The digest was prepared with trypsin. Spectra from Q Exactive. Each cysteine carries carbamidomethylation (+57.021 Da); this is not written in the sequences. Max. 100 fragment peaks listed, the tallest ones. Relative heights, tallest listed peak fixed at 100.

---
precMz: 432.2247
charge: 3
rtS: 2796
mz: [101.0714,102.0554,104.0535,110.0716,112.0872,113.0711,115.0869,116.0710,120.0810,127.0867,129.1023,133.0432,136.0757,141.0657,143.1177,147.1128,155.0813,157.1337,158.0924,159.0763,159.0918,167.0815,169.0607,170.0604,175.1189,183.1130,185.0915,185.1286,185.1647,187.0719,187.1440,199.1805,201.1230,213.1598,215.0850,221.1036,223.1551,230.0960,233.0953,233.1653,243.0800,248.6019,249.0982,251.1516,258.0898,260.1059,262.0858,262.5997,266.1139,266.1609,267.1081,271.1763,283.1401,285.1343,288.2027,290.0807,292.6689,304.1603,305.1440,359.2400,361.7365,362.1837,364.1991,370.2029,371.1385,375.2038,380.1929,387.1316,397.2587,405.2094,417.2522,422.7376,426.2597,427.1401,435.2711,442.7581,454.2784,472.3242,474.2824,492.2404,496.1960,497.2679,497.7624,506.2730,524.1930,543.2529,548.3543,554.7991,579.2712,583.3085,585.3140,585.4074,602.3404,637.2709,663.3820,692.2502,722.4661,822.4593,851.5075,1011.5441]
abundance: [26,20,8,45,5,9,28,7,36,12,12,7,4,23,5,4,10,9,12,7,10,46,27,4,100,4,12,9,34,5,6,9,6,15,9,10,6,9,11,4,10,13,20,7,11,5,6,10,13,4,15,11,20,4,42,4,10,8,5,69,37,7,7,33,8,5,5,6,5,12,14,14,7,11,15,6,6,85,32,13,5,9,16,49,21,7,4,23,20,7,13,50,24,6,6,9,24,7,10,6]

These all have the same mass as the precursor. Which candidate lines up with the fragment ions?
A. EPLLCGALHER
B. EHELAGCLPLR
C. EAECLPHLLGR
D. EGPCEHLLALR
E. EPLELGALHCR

It is D, EGPCEHLLALR. The b and y ion matches total 3 for A, 4 for B, 2 for C, 14 for D and 2 for E.

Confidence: 99%
Peak annotations: {"102.06": "a1+", "110.07": "immonium H", "112.09": "immonium R-NH3", "127.09": "GP-CO internal", "133.04": "immonium C(cam)", "155.08": "GP internal", "157.13": "LA-CO internal", "158.09": "y1-NH3+", "159.08": "a2+", "169.06": "b2-H2O+", "175.12": "y1+", "185.13": "LA internal", "187.07": "b2+", "223.16": "HL-CO internal", "230.10": "PC-CO internal", "249.10": "EH-H2O internal", "251.15": "HL internal", "258.09": "PC internal", "262.09": "CE-CO internal", "266.11": "b3-H2O+", "267.11": "EH internal", "271.18": "y2-NH3+", "288.20": "y2+", "290.08": "CE internal", "359.24": "y3+", "361.74": "y6++", "362.18": "EHL-H2O internal", "370.20": "y9+++", "380.19": "EHL internal", "387.13": "PCE internal", "417.25": "y7-H2O++", "426.26": "y7++", "427.14": "CEH internal", "435.27": "HLLA internal", "472.32": "y4+", "497.27": "y8-H2O++", "497.76": "y8-NH3++", "506.27": "y8++", "524.19": "PCEH internal", "554.80": "y9++", "583.31": "y10++", "585.41": "y5+", "637.27": "PCEHL internal", "692.25": "b6-H2O+", "722.47": "y6+", "851.51": "y7+", "1011.54": "y8+"}